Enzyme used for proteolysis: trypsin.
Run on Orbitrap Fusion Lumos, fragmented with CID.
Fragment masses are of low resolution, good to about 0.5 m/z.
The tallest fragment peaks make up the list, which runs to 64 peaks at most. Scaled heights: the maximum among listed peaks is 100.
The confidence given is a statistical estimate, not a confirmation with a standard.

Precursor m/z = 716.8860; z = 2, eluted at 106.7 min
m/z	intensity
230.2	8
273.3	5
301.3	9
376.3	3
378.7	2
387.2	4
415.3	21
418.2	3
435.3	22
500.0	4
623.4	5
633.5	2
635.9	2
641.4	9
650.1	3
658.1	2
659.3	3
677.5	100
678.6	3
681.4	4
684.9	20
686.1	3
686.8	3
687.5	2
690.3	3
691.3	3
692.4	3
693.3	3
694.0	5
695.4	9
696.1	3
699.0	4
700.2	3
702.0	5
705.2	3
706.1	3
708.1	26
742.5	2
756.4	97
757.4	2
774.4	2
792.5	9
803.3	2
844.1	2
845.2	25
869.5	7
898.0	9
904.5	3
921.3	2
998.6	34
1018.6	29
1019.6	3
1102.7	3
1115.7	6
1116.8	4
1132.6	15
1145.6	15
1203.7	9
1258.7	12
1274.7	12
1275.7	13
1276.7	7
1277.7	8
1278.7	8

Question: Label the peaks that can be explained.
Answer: 273.3 is a1, 301.3 is b1, 387.2 is a2, 415.3 is b2, 418.2 is y3-17, 435.3 is y3, 623.4 is b4-18, 641.4 is b4, 677.5 is y5, 678.6 is y5+i, 708.1 is p-18^2, 756.4 is b5, 757.4 is b5+i, 774.4 is y6-18, 792.5 is y6, 869.5 is b6, 904.5 is y7-17, 998.6 is b7, 1018.6 is y8, 1019.6 is y8+i, 1115.7 is y9-17, 1116.8 is y9-17+i, 1132.6 is y9, 1145.6 is b8, 1258.7 is b9

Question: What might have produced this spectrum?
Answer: (tmt)-ANPEDLEFIR
How sure: near certain, 99%
Alternative assignments: -

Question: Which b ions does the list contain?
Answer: b1, b2, b4, b5, b6, b7, b8 and b9.

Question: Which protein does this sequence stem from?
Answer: TBC1 domain family member 25 (TBC1D25, Q3MII6), residues 276 to 285.

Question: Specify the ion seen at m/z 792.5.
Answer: The annotation at m/z 792.5 is y6, which stands for the last 6 residues (DLEFIR), charge 1+.